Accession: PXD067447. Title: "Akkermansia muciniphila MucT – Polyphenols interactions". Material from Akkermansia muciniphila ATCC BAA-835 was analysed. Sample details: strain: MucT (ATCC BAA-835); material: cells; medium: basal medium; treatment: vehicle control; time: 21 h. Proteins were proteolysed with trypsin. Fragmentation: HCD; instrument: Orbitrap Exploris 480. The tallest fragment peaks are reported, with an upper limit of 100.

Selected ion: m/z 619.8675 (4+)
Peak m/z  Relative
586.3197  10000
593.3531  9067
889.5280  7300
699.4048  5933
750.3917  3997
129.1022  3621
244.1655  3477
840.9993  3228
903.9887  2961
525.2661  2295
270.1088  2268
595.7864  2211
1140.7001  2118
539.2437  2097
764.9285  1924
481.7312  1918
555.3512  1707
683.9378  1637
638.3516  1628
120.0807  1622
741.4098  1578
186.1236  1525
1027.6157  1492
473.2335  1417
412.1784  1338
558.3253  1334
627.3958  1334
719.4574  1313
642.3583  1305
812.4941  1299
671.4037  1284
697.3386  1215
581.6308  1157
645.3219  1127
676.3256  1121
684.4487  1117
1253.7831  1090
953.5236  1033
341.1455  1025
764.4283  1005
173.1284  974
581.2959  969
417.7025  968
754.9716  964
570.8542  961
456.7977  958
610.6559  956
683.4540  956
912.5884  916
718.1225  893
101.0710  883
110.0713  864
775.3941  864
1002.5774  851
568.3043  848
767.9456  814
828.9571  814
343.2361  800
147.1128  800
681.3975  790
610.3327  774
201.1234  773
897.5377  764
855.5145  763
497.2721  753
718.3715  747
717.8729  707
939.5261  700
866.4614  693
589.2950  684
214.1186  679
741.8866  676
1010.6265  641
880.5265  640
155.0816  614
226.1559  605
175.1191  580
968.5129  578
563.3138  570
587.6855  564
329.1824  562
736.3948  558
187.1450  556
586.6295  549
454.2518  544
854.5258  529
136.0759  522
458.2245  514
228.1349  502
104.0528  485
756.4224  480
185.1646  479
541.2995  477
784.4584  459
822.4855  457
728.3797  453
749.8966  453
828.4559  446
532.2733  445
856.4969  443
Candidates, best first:
  KEGTGILPGDAALIIDTKKPTLPK, probability 0.99
Modifications: none
Share of listed intensity explained: 53%
Bonds covered: 15 of 23
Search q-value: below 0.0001
Neutral mass: 2475.441 Da
Ions assigned: 129.1022 is y1-H2O | 147.1128 is y1 | 155.0816 is int(PG) | 226.1559 is y2-H2O | 244.1655 is y2 | 270.1088 is int(PGD) | 329.1824 is int(GTGI) | 341.1455 is int(PGDA) | 456.7977 is y8²⁺ | 473.2335 is b5 | 525.2661 is int(PGDAAL) | 555.3512 is y5 | 558.3253 is a6 | 568.3043 is b6-H2O | 570.8542 is y10²⁺ | 586.3197 is b6 | 593.3531 is y17³⁺ | 627.3958 is y11²⁺ | 681.3975 is b7-H2O | 683.9378 is y12²⁺ | 699.4048 is b7 | 719.4574 is y13²⁺ | 754.9716 is y14²⁺ | 812.4941 is y15²⁺ | 840.9993 is y16²⁺ | 880.5265 is y17-H2O²⁺ | 889.5280 is y17²⁺ | 912.5884 is y8 | 968.5129 is b10 | 1027.6157 is y9 | 1140.7001 is y10 | 1253.7831 is y11
Likely co-fragmented peptide: MKQPLGTLLVVSGPSGSGK, 3+, precursor 619.35. Ions: 532.2733 is y6 | 589.2950 is y7 | 676.3256 is y8 | 775.3941 is y9